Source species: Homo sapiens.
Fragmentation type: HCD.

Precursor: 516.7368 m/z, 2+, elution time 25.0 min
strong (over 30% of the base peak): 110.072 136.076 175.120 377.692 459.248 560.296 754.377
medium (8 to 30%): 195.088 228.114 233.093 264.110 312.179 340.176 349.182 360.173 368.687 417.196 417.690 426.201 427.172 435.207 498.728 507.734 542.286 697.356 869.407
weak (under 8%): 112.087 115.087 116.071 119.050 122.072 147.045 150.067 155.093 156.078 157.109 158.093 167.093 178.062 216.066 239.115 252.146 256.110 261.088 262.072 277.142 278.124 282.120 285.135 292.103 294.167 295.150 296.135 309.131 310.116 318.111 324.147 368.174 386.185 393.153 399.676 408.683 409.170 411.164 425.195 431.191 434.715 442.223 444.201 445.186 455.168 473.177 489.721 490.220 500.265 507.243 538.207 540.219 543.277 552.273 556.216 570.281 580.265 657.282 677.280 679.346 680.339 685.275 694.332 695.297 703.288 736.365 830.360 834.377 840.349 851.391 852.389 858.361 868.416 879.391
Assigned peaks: y_1 at 175.120, y_2 at 312.179, y_3 at 459.248, y_4 at 560.296, y_5 at 697.356, y_5 2+ at 349.182, y_6 at 754.377, y_6 2+ at 377.692, y_7 at 869.407, y_7 2+ at 435.207, b_4 at 473.177, b_7 at 858.361, y_1-H2O at 157.109, y_1-NH3 at 158.093, y_2-H2O at 294.167, y_2-NH3 at 295.150, y_3-NH3 at 442.223, y_4-H2O at 542.286, y_5-H2O at 679.346, y_5-H2O 2+ at 340.176, y_6-H2O at 736.365, y_6-H2O 2+ at 368.687, y_7-H2O at 851.391, y_7-H2O 2+ at 426.201, b_2-H2O at 261.088, b_2-NH3 at 262.072, b_3-H2O at 318.111, b_4-H2O at 455.168, b_5-H2O at 556.216, b_6-H2O at 703.288, b_7-H2O at 840.349, a_4 at 445.186, a_7 at 830.360, precursor-H2O 2+ at 507.734, internal-GH-CO at 167.093, internal-GH at 195.088, internal-HT at 239.115, internal-GHT-H2O at 278.124, internal-FH at 285.135, internal-GHT at 296.135, internal-N(deam)GH at 310.116, internal-HTF-H2O at 368.174, internal-HTF at 386.185, internal-N(deam)GHT at 411.164, H immonium at 110.072, R-NH3 immonium at 112.087, Y immonium at 136.076
Assignment: YN(deam)GHTFHR 99%
PTMs: deamidation on N2
Elemental formula: C46H61N15O13
Monoisotopic mass: 1031.4573 Da
Share of listed intensity explained: 76%
Protein match: Peptidylprolyl isomerase domain and WD repeat-containing protein 1 (PPWD1, Q96BP3)
Taxon: Homo sapiens